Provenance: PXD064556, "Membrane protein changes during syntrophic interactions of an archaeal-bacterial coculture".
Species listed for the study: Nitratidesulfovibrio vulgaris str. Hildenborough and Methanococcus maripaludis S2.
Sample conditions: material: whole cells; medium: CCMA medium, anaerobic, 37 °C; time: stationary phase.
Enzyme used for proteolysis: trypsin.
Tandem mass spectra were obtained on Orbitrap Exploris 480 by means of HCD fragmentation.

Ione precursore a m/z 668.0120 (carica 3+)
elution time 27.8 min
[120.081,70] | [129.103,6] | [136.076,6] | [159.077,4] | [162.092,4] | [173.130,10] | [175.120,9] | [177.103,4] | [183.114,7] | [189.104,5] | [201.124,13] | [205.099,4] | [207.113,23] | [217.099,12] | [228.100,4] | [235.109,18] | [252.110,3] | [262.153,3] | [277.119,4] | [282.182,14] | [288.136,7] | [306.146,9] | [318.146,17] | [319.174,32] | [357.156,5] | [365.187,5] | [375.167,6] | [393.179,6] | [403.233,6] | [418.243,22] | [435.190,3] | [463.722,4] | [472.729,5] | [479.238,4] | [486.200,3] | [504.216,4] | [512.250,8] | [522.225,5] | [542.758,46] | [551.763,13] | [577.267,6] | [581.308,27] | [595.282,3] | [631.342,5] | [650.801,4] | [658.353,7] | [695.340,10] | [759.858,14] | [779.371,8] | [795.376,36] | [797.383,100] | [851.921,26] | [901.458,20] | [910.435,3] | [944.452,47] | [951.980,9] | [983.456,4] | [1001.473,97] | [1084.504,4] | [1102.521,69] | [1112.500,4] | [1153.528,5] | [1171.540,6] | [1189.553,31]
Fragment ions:
- 175.120: y1
- 403.233: y3
- 631.342: y5
- 695.340: y12^2
- 759.858: y13^2
- 795.376: y14^2
- 851.921: y15^2
- 901.458: y16^2
- 951.980: y17^2
- 201.124: b2
- 183.114: b2-H2O
- 282.182: b3-H2O
- 173.130: a2
Call: VTVLAESAERAEDIDIDR
P(correct): 0.99
Competing matches: n/a
Mods: none | Molecular formula: C83H140N24O33 | Monoisotopic mass: 2001.0015 Da | Precursor mass error: +6.3 ppm | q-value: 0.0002 | Measured neutral mass: 2001.014 Da
Another precursor seems to contribute: FSTGFESYVGSR/2 at m/z 668.81, with b2 235.109, y2 262.153, y3 319.174, b4 393.179, y4 418.243, y5 581.308, y7 797.383, y8 944.452, y9 1001.473, y10 1102.521, y11 1189.553